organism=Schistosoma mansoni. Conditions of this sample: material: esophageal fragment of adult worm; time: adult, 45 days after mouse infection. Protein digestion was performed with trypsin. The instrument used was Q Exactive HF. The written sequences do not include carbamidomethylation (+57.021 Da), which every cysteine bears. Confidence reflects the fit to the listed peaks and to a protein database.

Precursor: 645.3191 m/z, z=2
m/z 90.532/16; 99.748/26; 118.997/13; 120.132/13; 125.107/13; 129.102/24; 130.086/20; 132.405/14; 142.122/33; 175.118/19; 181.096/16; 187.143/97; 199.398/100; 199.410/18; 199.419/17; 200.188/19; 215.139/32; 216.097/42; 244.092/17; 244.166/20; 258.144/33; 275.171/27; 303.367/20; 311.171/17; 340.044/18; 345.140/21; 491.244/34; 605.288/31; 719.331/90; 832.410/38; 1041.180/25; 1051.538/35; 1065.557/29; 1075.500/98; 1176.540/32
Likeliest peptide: ITNELNNSEQK (confidence 99%)
PTMs: none
Elemental formula: C52H88N16O22
Precursor mass error: -1.8 ppm
Bond coverage: 7 of 10
Order not shown by the fragments: N3-E4, S8-E9, Q10-K11
Explained peaks: 129.102 -> y1-H2O, 130.086 -> y1-NH3, 187.143 -> a2, 215.139 -> b2, 216.097 -> int TN, 244.092 -> int NE, 258.144 -> y2-NH3, 275.171 -> y2, 311.171 -> b3-H2O, 345.140 -> int TNE, 491.244 -> y4, 605.288 -> y5, 719.331 -> y6, 832.410 -> y7, 1075.500 -> y9, 1176.540 -> y10